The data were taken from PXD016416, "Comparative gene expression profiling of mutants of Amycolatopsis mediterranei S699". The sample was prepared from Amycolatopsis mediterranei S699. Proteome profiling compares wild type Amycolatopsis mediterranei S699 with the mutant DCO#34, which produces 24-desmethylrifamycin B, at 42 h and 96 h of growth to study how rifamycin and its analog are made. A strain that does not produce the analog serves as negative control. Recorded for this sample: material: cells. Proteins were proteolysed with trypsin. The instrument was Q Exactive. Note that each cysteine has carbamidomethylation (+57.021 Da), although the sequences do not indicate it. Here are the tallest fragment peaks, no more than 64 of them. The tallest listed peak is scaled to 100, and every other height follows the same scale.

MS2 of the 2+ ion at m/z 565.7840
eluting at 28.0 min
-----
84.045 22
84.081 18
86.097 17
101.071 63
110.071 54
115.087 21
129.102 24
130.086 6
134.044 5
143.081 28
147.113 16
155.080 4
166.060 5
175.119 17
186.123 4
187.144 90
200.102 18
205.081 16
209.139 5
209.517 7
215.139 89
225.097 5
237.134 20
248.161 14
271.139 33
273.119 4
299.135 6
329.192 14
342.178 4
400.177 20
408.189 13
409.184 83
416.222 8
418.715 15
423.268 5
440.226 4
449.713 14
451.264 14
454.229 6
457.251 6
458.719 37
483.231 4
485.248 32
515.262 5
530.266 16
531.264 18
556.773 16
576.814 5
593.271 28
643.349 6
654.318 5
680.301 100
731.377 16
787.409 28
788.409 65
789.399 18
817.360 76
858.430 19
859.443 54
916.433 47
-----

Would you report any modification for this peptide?
Nope.

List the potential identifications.
TLVHSGQCTK (0.99)

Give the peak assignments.
680.30 (y_6); 187.14 (a_2); 215.14 (b_2); 409.18 (y_7(2+)); 817.36 (y_7); 101.07 (imm(Q)); 110.07 (imm(H)); 916.43 (y_8); 458.72 (y_8(2+)); 593.27 (y_5); 129.10 (y_1-18); 84.05 (imm(Q-17)); 237.13 (internal-VH); 400.18 (y_7-18(2+)); 84.08 (imm(K-17)); 86.10 (imm(L/I)); 147.11 (y_1); 556.77 (precursor-18(2+)); 451.26 (b_4); 449.71 (y_8-18(2+)); 248.16 (y_2); 408.19 (y_3); 130.09 (y_1-17); 515.26 (y_9(2+)); 225.10 (internal-HS); 209.14 (internal-VH-28); 423.27 (a_4); 273.12 (internal-SGQ)
Probably mixed in: AAQAGSLNSPGR, 2+, precursor 564.79. Ions: 143.08 (b_2); 175.12 (y_1); 271.14 (b_3); 329.19 (y_3); 342.18 (b_4); 416.22 (y_4); 530.27 (y_5); 643.35 (y_6); 787.41 (y_8)